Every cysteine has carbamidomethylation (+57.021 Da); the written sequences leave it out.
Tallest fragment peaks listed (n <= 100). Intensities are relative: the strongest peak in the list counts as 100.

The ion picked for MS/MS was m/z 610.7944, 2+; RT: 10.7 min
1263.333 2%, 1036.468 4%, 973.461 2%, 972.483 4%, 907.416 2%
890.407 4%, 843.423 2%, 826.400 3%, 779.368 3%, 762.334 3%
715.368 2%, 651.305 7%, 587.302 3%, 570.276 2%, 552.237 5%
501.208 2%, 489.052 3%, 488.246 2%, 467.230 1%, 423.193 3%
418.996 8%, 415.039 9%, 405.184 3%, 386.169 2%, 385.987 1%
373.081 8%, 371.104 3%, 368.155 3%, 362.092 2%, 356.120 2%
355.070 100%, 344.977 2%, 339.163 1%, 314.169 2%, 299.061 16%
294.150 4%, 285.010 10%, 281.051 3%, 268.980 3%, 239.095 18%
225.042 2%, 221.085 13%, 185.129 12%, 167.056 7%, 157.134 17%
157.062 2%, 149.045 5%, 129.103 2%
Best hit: ALEQQVEEM[Oxidation]K (prob. 99%)
PTMs: oxidation on M9; Chemical formula: C50H85N13O20S; Precursor error: -1.0 ppm; Bonds covered: 7 of 9; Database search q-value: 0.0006; From protein: Myosin-9 (MYH9, P35579); Location: 1529-1538; Measured neutral mass: 1219.574 Da; Order not fixed by the main ion series: A1-L2, M9-K10
What each peak is: y1-H2O at 129.10; a2 at 157.13; b2 at 185.13; y2 at 294.15; b3 at 314.17; int. EQQ at 386.17; y3-H2O at 405.18; y3 at 423.19; y4 at 552.24; y5 at 651.31; y6-CH4SO at 715.37; y6-NH3 at 762.33; y6 at 779.37; y7-CH4SO at 843.42; y7-NH3 at 890.41; y7 at 907.42; y8 at 1036.47

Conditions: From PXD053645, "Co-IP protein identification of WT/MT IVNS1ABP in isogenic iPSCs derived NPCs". The sample comes from Homo sapiens. Conditions of this sample: material: iPSC-derived neural progenitor cells; extract: IVNS1ABP antibody co-immunoprecipitation. Protein cleavage by trypsin. Instrument: LTQ Orbitrap Elite (fragmentation by HCD).